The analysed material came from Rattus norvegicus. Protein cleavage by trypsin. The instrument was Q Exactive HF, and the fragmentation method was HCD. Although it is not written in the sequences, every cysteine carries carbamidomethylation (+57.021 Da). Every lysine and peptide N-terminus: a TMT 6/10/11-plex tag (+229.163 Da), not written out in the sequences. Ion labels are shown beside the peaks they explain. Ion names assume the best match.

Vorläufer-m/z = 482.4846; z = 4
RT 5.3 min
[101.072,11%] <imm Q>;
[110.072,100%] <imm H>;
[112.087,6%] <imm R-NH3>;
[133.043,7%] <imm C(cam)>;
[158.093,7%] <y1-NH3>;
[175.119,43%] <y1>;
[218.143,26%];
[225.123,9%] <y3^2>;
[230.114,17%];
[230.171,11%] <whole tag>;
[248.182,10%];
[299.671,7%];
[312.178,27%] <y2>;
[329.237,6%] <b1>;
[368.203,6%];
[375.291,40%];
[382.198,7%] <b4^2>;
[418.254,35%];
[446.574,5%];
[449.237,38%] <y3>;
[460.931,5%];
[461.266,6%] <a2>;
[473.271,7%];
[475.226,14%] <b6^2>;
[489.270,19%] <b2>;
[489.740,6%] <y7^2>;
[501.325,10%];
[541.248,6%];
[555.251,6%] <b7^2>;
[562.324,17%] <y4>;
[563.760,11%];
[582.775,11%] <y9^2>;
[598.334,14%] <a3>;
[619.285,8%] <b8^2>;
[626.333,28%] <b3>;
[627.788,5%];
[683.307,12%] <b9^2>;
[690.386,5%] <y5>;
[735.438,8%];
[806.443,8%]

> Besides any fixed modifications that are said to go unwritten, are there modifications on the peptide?
No modification to report.

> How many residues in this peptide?
The peptide is 13 residues long.

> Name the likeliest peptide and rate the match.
{"VCHHADCQQLHHR": "99%"}

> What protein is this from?
Pleckstrin homology domain-containing family G member 5 (Plekhg5, Q6RFZ7), residues 9 to 21.